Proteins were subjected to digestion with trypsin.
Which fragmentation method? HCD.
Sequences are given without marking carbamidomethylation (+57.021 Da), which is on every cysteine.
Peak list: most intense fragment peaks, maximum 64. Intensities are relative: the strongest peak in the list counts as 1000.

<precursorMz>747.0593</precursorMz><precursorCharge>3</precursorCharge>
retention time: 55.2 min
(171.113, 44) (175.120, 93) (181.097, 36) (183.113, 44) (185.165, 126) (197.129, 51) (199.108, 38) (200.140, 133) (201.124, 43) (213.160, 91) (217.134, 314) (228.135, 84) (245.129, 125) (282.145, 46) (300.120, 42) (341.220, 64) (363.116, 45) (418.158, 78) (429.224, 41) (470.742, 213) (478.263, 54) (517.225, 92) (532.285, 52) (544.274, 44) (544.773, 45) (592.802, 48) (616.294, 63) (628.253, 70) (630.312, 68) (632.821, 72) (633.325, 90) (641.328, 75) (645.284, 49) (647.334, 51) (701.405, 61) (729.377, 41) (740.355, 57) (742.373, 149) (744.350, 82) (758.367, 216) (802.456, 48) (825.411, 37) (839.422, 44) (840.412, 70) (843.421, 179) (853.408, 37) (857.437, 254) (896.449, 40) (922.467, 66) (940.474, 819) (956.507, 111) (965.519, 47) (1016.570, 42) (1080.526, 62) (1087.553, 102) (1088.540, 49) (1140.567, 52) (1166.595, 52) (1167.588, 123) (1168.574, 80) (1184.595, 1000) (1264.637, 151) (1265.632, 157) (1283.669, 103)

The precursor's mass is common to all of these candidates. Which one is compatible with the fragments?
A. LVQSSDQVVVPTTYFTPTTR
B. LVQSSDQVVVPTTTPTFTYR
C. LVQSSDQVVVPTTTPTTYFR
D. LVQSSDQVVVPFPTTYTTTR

D, namely LVQSSDQVVVPFPTTYTTTR. Looking at matched b and y ions, we get 12 for A, 12 for B, 12 for C and 18 for D.

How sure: 0.99
Fragment matches: 1184.595 y_10 | 940.474 y_8 | 217.134 int. PF-CO | 857.437 b_8 | 758.367 b_7 | 470.742 y_8 2+ | 843.421 y_7 | 742.373 y_6 | 185.165 a_2 | 245.129 int. PF | 956.507 b_9 | 1283.669 y_11 | 1087.553 y_9 | 175.120 y_1 | 213.160 b_2 | 633.325 y_11-H2O 2+ | 418.158 int. QSSD | 641.328 y_5 | 840.412 b_8-NH3 | 630.312 b_6 | 922.467 y_8-H2O | 341.220 b_3 | 740.355 b_7-H2O | 478.263 y_4 | 1166.595 y_10-H2O | 197.129 int. VP | 592.802 y_10 2+ | 544.773 y_9 2+ isotope | 544.274 y_9 2+ | 171.113 int. PT-CO | 839.422 b_8-H2O | 199.108 int. PT | 825.411 y_7-H2O | 181.097 int. PT-H2O
Likely interfering peptide: NLPSDYTWQIVR, 2+, precursor 746.38. Ions: 228.135 b_2 | 802.456 y_6 | 965.519 y_7 | 1167.588 y_9 | 1264.637 y_10